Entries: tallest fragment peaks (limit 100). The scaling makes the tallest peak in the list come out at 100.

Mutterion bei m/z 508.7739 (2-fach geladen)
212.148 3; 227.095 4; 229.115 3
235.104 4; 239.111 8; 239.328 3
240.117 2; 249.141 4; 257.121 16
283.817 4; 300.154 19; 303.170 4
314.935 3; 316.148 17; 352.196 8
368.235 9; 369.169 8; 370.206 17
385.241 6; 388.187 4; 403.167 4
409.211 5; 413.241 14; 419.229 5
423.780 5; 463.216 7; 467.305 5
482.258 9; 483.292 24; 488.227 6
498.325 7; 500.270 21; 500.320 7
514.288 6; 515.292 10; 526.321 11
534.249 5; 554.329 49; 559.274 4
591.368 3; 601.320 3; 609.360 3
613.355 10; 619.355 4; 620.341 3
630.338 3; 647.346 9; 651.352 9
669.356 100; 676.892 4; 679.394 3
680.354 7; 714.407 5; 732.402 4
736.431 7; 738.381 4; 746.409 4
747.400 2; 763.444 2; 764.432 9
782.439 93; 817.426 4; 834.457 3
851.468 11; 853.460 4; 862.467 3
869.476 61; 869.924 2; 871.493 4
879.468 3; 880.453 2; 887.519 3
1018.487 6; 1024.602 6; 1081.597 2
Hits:
#1 FSLDALITH, probability 99%
PTMs: none; Formula: C47H73N11O14; Monoisotopic mass: 1015.5338 Da; Error: -0.6 ppm; Matched intensity: 66%; Cleavages seen: 7 of 8; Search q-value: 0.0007; Neutral mass: 1015.533 Da; Stretches of unproven order: T8-H9
Interpreted peaks: b2+ = 235.10; y2-H2O+ = 239.11; y2+ = 257.12; int. LDA = 300.15; int. SLD = 316.15; y3-H2O+ = 352.20; y3+ = 370.21; int. LDAL = 413.24; b4+ = 463.22; y4+ = 483.29; prec-NH3++ = 500.27; b5+ = 534.25; y5+ = 554.33; b6+ = 647.35; y6-H2O+ = 651.35; y6+ = 669.36; y7-H2O+ = 764.43; y7+ = 782.44; y8-H2O+ = 851.47; y8+ = 869.48

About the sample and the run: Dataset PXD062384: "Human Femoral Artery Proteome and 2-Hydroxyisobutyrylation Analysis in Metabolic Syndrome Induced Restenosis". The sample comes from Homo sapiens. The protein sample was treated with trypsin for digestion. MS/MS acquired on timsTOF Pro. The peak lists were processed by MaxQuant, which moves fragments of known charge to their 1+ m/z.